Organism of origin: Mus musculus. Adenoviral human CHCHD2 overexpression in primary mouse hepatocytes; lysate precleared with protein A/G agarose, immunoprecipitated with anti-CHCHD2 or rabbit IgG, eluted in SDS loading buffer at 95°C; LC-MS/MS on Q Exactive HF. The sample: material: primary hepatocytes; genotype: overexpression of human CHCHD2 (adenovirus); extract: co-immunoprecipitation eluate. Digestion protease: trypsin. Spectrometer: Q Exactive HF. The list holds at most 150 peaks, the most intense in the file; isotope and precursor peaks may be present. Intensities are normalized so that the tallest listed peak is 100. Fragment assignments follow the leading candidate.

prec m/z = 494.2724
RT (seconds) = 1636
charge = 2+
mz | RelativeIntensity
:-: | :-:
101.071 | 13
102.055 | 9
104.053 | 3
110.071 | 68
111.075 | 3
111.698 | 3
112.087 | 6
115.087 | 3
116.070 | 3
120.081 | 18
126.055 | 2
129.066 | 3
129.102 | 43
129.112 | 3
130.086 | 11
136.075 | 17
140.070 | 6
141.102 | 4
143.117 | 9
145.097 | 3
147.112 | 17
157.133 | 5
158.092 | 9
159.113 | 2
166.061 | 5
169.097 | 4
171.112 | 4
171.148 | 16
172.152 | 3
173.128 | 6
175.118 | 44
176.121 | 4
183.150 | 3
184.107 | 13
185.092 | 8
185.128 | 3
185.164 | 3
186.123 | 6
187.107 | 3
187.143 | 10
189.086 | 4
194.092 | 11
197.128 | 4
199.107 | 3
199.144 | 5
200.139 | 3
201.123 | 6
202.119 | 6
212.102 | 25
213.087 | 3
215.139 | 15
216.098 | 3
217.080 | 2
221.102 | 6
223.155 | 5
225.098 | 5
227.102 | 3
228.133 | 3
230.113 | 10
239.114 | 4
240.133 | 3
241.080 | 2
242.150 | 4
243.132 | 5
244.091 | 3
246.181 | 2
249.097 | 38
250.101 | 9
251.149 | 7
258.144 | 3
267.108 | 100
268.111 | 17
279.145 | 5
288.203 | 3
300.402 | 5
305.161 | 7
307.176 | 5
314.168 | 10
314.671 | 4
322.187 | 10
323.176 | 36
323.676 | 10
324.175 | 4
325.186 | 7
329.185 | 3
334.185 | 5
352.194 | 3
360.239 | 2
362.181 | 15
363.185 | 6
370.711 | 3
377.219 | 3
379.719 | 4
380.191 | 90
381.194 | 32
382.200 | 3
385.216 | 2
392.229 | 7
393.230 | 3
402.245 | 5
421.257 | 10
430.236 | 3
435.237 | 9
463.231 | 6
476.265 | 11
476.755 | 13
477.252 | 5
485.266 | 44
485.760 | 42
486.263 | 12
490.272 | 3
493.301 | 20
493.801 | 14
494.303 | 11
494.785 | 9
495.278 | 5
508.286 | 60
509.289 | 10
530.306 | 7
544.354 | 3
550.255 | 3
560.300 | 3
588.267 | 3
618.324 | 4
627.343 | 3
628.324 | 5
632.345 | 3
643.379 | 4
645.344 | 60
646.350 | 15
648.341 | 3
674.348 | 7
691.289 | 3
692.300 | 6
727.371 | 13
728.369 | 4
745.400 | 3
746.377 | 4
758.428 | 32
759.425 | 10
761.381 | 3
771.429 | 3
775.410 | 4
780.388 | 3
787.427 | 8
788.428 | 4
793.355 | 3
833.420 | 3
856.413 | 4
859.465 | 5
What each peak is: y(1) at 175.118, y(2) at 322.187, y(3) at 421.257, y(4) at 508.286, y(5) at 645.344, y(5)^2 at 323.176, y(6) at 758.428, y(6)^2 at 379.719, b(2) at 230.113, y(1)-17 at 158.092, y(2)-17 at 305.161, y(4)-18 at 490.272, y(5)-17 at 628.324, y(5)-18^2 at 314.168, y(6)-18^2 at 370.711, b(2)-18 at 212.102, b(2)-17 at 213.087, b(3)-18 at 325.186, b(4)-17 at 463.231, b(5)-17 at 550.255, b(6)-18 at 648.341, a(1) at 101.071, a(2) at 202.119, precursor-18^2 at 485.266, precursor-17^2 at 485.760, int. SV-28 at 159.113, int. SV-18 at 169.097, int. SV at 187.107, int. TI-28 at 187.143, int. TI-18 at 197.128, int. TI at 215.139, int. IH-28 at 223.155, int. HS at 225.098, int. IH at 251.149, int. TIH-18 at 334.185, int. TIH at 352.194, imm. H at 110.071, imm. R-17 at 112.087, imm. F at 120.081, imm. R at 129.112, imm. H iso1 at 111.075, y(1) iso1 at 176.121, y(5)-18^2 iso1 at 314.671, y(5)^2 iso1 at 323.676, y(5)^2 iso2 at 324.175, precursor-17^2 iso1 at 486.263, y(4) iso1 at 509.289, y(5) iso1 at 646.350, y(6) iso1 at 759.425
Matches:
1) QTIHSVFR - 99%
Modifications: none; Formula: C44H70N14O12; Monoisotopic mass: 986.5298 Da; Mass error: +0.5 ppm; Intensity explained: 45%; Bond coverage: 6 of 7; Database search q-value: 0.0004; Protein's organism: Mus musculus; Order not fixed by the main ion series: Q1-T2